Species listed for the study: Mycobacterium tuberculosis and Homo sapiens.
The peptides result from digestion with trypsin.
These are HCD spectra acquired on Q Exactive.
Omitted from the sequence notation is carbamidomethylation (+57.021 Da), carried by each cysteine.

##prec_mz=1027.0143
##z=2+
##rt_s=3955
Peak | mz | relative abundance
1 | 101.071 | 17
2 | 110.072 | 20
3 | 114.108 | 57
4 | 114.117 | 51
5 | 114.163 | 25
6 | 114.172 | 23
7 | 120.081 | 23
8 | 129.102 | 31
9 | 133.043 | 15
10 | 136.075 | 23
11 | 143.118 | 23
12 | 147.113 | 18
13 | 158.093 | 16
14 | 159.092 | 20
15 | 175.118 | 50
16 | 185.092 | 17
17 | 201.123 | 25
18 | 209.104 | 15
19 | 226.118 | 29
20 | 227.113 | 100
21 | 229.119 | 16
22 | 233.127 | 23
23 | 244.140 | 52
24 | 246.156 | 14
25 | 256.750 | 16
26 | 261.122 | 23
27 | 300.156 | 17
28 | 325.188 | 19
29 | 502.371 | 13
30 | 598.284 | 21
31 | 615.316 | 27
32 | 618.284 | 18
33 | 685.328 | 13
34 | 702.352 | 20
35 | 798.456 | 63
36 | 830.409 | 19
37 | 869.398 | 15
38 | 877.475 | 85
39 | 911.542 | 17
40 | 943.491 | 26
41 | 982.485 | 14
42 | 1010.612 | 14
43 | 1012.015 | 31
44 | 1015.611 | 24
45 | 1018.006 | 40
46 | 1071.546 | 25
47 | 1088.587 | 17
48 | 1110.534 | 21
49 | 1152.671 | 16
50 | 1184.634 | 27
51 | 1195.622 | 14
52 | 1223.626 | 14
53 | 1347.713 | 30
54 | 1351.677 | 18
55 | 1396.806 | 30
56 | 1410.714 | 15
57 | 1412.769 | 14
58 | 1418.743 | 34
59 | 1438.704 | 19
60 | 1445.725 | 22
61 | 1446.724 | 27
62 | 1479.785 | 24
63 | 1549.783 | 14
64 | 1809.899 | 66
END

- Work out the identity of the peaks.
  b2-NH3 at 227.113 | y16 at 1809.899 | b2 at 244.140 | y1 at 175.118 | p-H2O^2 at 1018.006 | y13 at 1418.743 | y12 at 1347.713 | int PAG at 226.118 | y6 at 615.316 | y11 at 1184.634 | y9 at 943.491 | y10 at 1071.546 | imm Y at 136.075 | int PY at 261.122 | int PY-CO at 233.127 | b9 at 1110.534 | y6-NH3 at 598.284 | y7 at 702.352 | b12 at 1438.704 | y8 at 830.409 | b11 at 1351.677 | imm Q at 101.071 | int SP at 185.092 | y1-NH3 at 158.093 | b7 at 869.398 | a12 at 1410.714 | b10 at 1223.626 | b8 at 982.485 | a10 at 1195.622 | y14 at 1549.783 | y7-NH3 at 685.328

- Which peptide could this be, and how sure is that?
  1. SRPYMAYLQIQSPAGQSR: firm

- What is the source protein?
  Cathepsin G (CTSG, P08311, Homo sapiens), residues 31 to 48.

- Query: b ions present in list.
  b2, b7, b8, b9, b10, b11 and b12.